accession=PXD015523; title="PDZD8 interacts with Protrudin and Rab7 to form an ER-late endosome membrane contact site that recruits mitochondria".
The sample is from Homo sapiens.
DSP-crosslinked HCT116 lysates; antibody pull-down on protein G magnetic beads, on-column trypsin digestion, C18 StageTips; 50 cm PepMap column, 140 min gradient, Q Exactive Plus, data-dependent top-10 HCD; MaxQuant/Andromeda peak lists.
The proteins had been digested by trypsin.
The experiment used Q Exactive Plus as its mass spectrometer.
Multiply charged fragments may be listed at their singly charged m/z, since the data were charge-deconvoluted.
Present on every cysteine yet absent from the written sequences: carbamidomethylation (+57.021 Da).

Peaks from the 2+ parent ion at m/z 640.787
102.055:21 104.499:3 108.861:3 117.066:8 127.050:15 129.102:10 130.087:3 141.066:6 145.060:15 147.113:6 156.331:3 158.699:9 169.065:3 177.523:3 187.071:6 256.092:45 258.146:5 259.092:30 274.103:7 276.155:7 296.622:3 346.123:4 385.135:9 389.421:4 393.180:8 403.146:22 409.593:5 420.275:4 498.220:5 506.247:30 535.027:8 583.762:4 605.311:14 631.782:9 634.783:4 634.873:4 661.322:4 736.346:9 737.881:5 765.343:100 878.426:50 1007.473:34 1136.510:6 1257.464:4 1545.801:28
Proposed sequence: GSEEICVTEEK (0.99)
PTMs: only the fixed ones
Cleavages seen: 8 of 10
Source protein: Transcription factor TFIIIB component B'' homolog (BDP1, A6H8Y1)
Residues: 1294-1304
Protein's organism: Homo sapiens
Neutral mass: 1279.559 Da
Stretches of unproven order: G1-S2, T8-E9
Fragment assignments: 765.343 -> y6+; 878.426 -> y7+; 256.092 -> b3-H2O+; 1007.473 -> y8+; 506.247 -> y4+; 259.092 -> EE internal; 403.146 -> b4+; 102.055 -> imm. E; 145.060 -> b2+; 127.050 -> b2-H2O+; 605.311 -> y5+; 129.102 -> y1-H2O+; 631.782 -> precursor-H2O++; 385.135 -> b4-H2O+; 117.066 -> a2+; 276.155 -> y2+; 274.103 -> b3+; 147.113 -> y1+; 1136.510 -> y9+; 258.146 -> y2-H2O+; 498.220 -> b5-H2O+; 346.123 -> SEE internal; 130.087 -> y1-NH3+